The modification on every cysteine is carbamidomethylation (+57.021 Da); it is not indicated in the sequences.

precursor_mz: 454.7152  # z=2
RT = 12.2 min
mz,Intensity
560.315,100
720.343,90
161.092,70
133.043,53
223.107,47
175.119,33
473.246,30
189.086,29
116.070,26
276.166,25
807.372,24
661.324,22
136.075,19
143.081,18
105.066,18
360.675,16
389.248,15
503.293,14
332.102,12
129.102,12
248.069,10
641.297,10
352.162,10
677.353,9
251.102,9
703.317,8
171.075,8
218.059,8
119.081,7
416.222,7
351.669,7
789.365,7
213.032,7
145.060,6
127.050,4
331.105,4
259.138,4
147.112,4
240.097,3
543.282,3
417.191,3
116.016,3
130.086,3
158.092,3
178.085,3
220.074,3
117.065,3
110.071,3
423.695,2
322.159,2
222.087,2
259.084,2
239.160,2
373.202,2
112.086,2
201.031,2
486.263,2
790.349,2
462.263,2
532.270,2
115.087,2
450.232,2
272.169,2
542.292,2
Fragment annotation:
ion	m/z
y1 +R	175.12
y2 +T	276.17
y3 +I	389.25
y4 +N	503.29
y5 +G	560.32
y6 +C	720.34
y6²⁺	360.68
y7 +S	807.37
b2 +TS	189.09
y1-NH3	158.09
y2-NH3	259.14
y4-NH3	486.26
y5-NH3	543.28
y6-NH3	703.32
y6-H2O²⁺	351.67
y6-NH3²⁺	352.16
y7-H2O	789.37
y7-NH3	790.35
b2-H2O	171.08
b3-H2O	331.11
a2	161.09
int(CG)	218.06
int(SC-CO)	220.07
int(SC)	248.07
int(CGN)	332.10
imm(R-NH3)	112.09
imm(C(cam))	133.04
Proposed peptide: TSCGNITR (confidence 99%)
Modified residues: only the fixed ones; Theoretical neutral mass: 907.4182 Da; Bond coverage: 7 of 7; Source protein: Zinc finger protein 687 (ZNF687, Q8N1G0); Taxon: Homo sapiens; Order not fixed by the main ion series: none

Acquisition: The biological source of the sample is Homo sapiens. Recorded for this sample: run type: fraction series; strain: MHCC97H; material: cells; health: hepatocellular carcinoma; method: Q Exactive, data-dependent LC-MS/MS. These are HCD spectra.